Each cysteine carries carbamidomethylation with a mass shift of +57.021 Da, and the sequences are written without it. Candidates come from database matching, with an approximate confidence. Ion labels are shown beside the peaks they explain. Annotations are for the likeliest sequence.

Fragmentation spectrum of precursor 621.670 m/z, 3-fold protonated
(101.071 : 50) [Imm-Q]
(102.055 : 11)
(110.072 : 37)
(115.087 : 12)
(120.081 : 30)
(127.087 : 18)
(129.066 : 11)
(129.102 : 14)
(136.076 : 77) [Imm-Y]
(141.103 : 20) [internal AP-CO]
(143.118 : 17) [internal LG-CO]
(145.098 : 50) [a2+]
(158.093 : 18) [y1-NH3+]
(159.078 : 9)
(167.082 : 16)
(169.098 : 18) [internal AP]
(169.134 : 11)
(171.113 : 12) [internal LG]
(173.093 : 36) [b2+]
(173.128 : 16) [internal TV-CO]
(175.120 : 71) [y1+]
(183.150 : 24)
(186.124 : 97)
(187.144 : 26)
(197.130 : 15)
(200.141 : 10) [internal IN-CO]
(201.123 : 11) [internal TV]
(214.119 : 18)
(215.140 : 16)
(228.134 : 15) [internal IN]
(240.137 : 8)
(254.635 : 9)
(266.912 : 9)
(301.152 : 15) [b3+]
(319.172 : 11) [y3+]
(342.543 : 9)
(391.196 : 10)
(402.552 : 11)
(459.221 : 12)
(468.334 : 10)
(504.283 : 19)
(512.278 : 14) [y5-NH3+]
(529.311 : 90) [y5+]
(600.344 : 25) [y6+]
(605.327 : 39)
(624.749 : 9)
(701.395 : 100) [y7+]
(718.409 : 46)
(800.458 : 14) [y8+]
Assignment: TAQINLGYTTVTAPISGR
How sure: 90%
Competing matches: n/a
Modifications: none
Calculated monoisotopic mass: 1861.9898 Da
Explained intensity: 55%
Backbone bonds with an ion: 8 of 17
From protein: Acriflavin resistance protein A (H16_A3729, Q0K5D6)
Position in protein: 167-184
Precursor neutral mass: 1861.988 Da
Order not shown by the fragments: T1-A2, I4-T10, P14-I15, S16-G17

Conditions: Species of origin: Cupriavidus necator H16. Protein cleavage by trypsin. Instrument used: Q Exactive HF. These are deconvoluted peaks, so an ion of higher charge, the precursor included, can appear at its 1+ m/z.